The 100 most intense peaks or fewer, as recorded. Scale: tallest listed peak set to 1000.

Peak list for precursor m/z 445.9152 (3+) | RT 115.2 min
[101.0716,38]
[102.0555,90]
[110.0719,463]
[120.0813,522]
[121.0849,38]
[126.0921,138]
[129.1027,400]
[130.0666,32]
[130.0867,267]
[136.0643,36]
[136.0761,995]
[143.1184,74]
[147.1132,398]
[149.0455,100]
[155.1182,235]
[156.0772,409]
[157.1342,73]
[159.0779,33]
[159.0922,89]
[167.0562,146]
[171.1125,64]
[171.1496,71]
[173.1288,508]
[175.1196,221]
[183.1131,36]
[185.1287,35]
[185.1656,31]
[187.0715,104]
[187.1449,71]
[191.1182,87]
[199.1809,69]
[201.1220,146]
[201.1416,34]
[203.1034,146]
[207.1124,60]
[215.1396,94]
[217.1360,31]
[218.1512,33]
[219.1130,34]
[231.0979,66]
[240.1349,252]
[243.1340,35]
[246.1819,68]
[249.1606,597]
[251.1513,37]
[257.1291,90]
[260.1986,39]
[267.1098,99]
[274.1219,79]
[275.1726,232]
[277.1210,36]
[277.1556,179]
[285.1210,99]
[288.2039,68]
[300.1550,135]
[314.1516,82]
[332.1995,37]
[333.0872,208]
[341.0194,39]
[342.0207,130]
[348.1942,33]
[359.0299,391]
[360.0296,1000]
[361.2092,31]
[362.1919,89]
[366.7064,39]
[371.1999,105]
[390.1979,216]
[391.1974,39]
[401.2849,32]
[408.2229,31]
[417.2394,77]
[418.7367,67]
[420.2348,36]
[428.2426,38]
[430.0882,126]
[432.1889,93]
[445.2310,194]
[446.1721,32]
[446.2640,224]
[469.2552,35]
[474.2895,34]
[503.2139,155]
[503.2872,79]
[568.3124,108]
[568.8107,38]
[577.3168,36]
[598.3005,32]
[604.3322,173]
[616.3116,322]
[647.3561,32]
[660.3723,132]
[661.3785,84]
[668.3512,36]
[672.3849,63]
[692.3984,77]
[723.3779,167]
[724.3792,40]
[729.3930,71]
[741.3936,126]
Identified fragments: 102.0555 [imm E], 110.0719 [imm H], 129.1027 [y1-18], 130.0867 [y1-17], 147.1132 [y1], 173.1288 [a2], 183.1131 [b2-18], 201.1220 [b2], 218.1512 [y2], 240.1349 [b3-18], 275.1726 [y3], 300.1550 [internal-LGE], 362.1919 [y7^2+], 366.7064 [b7-18^2+], 418.7367 [y8^2+], 568.3124 [y11^2+], 568.8107 [y11^2+ 13C], 723.3779 [y7], 724.3792 [y7 13C]
Peptide candidates: {"SLGELIHTLN[Ammonia-loss]GAK": "45%", "none of these": "55%"}
Precursor neutral mass: 1334.724 Da

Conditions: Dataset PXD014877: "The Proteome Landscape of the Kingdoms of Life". The sample: organism: Gallus gallus; fraction: high-pH fraction 7. Proteins were proteolysed with trypsin. Which instrument and fragmentation? Q Exactive and HCD.